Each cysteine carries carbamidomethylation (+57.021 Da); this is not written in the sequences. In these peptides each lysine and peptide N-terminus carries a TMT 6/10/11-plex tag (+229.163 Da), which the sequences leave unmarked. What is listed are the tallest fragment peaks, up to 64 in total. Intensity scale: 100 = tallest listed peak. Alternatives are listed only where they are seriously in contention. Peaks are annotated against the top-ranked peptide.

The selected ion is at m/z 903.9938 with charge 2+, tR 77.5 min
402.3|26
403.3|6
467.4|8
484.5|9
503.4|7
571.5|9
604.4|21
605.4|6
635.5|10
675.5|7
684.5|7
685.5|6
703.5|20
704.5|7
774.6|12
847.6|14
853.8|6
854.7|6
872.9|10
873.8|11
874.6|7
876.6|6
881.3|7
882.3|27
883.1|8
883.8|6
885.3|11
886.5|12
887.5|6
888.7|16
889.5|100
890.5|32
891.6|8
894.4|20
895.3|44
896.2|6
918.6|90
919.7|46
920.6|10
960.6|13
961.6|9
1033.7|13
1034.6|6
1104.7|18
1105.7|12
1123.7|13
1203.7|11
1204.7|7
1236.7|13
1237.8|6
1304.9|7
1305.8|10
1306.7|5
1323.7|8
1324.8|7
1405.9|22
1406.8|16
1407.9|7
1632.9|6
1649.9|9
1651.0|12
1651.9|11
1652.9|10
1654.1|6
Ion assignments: 484.5 = y4, 571.5 = y5 +S, 684.5 = y6 +L, 847.6 = y7 +Y, 918.6 = y8 +A, 1033.7 = y9 +D, 1104.7 = y10 +A, 1203.7 = y11 +V, 1304.9 = y12 +T, 1405.9 = y13 +T, 402.3 = b2 +GD, 503.4 = b3 +T, 604.4 = b4 +T, 703.5 = b5 +V, 774.6 = b6 +A, 889.5 = b7 +D, 960.6 = b8 +A, 1123.7 = b9 +Y, 1236.7 = b10 +L, 1323.7 = b11 +S, 1632.9 = b14 +PVL, 467.4 = y4-NH3, 1305.8 = b11-H2O, 675.5 = a5, 895.3 = precursor-H2O++, 403.3 = b2 isotope, 605.4 = b4 isotope, 704.5 = b5 isotope, 890.5 = b7 isotope, 919.7 = y8 isotope, 961.6 = b8 isotope, 1034.6 = y9 isotope, 1105.7 = y10 isotope, 1204.7 = y11 isotope, 1237.8 = b10 isotope, 1306.7 = b11-H2O isotope, 1324.8 = b11 isotope, 1406.8 = y13 isotope
Proposed sequence: GDTTVADAYLSPVLR
Confidence: almost certain, 99%
Mods: only the fixed ones | Mass error: +0.2 ppm | Cleavages seen: 11 of 14 | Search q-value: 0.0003 | Observed mass: 1805.973 Da

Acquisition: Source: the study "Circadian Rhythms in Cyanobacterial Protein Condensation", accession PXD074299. The sample was prepared from Synechococcus elongatus PCC 7942 = FACHB-805. Sample conditions: strain: PCC 7942; time: dawn; extract: insoluble pellet fraction. Cleavage enzyme: trypsin. Tandem mass spectra were obtained on Orbitrap Fusion Lumos by means of CID fragmentation. The fragment scans are low resolution (about ±0.5 m/z).